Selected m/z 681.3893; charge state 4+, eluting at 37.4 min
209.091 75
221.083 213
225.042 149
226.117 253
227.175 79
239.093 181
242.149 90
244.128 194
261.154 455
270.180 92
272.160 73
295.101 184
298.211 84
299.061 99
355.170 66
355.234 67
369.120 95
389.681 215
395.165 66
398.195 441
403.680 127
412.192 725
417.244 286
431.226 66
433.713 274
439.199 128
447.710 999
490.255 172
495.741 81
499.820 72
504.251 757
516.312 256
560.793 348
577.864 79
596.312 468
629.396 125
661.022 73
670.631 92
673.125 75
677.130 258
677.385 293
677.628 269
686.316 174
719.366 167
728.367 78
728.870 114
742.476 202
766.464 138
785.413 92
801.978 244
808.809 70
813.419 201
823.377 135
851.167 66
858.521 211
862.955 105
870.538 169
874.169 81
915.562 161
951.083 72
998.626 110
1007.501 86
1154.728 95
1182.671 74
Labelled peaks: 227.175 -> internal LL; 242.149 -> internal QL; 244.128 -> y2-NH3; 261.154 -> y2; 270.180 -> internal LGV; 272.160 -> internal TLG; 298.211 -> internal ALL; 355.234 -> internal QLI; 403.680 -> b7-NH3^2+; 412.192 -> b7^2+; 417.244 -> y4; 439.199 -> b8-NH3^2+; 447.710 -> b8^2+; 495.741 -> b9-NH3^2+; 499.820 -> y9^2+; 504.251 -> b9^2+; 516.312 -> y5; 560.793 -> b10^2+; 577.864 -> y11^2+; 596.312 -> b11^2+; 629.396 -> y6; 661.022 -> b18^3+; 677.130 -> parent-NH3^4+; 677.385 -> parent-NH3^4+ 13C; 686.316 -> b6; 719.366 -> b13-H2O^2+; 728.367 -> b13^2+; 728.870 -> b13^2+ 13C; 742.476 -> y7; 766.464 -> y14^2+; 801.978 -> y15^2+; 813.419 -> b15^2+; 823.377 -> b7; 858.521 -> y16^2+; 862.955 -> b16^2+; 870.538 -> y8; 998.626 -> y9; 1007.501 -> b9; 1154.728 -> y11
Possible sequences:
* NGQTREHALLAYTLGVKQLIVGVNK 0.99
Modifications: none
Monoisotopic mass: 2721.5290 Da
Error: -0.3 ppm

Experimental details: enzyme=trypsin. Fragmentation was carried out by HCD.